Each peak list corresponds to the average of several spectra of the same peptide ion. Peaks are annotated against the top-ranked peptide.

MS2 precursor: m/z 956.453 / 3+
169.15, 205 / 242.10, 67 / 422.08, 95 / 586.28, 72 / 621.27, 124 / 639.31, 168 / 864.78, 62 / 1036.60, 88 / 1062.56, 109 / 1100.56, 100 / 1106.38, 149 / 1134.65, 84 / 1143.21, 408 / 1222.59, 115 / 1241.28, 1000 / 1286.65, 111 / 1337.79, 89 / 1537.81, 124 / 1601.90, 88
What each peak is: y9 at 1100.56, y10(2+) at 586.28, y11 at 1286.65, y14 at 1601.90, y16(3+) at 621.27, y19(2+) at 1143.21, b3-NH3 at 242.10, y21(2+) or b22(2+) at 1241.28
Rank 1: SNGQPVYNFC[Carbamidomethyl]VTVDDATM[Oxidation]QISHVIR
Conf.: highly likely
Also possible: none in contention
Mods: carbamidomethylation on C10 and oxidation on M18
Chemical formula: C122H191N35O41S2
Explained intensity: 60%
Bonds covered: 6 of 24
Order not shown by the fragments: S1-V6, Y7-F9, C10-V11, T12-D14, T17-R25

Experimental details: Sampled organism(s): Zea mays. Tandem mass spectra were obtained by HCD. Fragment masses are of low resolution, good to about 0.5 m/z.